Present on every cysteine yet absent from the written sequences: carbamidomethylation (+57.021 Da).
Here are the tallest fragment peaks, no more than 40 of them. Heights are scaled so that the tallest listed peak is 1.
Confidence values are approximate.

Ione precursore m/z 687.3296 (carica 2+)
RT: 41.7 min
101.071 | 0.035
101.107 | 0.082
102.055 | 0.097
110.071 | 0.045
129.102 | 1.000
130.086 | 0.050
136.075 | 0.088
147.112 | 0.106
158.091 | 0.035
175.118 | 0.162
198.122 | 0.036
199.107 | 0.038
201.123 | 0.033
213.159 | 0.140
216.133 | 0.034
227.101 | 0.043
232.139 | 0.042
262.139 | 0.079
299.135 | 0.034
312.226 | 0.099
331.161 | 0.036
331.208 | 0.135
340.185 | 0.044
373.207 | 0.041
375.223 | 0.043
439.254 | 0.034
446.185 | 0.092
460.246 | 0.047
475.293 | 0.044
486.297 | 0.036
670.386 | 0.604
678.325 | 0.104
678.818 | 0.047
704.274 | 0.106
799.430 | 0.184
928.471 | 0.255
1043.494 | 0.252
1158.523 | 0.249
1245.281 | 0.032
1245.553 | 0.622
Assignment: KSDDEEPIEVGR, probability 0.99
Modified residues: none
Chemical formula: C56H92N16O24
Theoretical neutral mass: 1372.6470 Da
Matched intensity: 64%
Backbone bonds with an ion: 10 of 11
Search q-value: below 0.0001
Organism: Mytilus edulis
Measured neutral mass: 1372.645 Da
Order not fixed by the main ion series: P7-I8
Peak identities:
mz,ion
175.12,y1
232.14,y2
331.21,y3
460.25,y4
670.39,y6
799.43,y7
928.47,y8
1043.49,y9
1158.52,y10
1245.55,y11
216.13,b2
331.16,b3
446.19,b4
704.27,b6
158.09,y1-17
198.12,b2-18
199.11,b2-17
101.11,a1
678.33,precursor-18(2+)
678.82,precursor-17(2+)
227.10,int(EP)
340.19,int(EPI)
439.25,int(PIEV)
102.06,E immonium

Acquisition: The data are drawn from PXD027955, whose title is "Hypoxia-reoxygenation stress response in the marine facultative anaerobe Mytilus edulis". The specimen is from Mytilus edulis. Experimental condition: material: digestive gland mitochondria; extract: phosphoprotein enrichment; treatment: normoxic control. Enzyme: trypsin. Measurements were performed with Q Exactive as the instrument.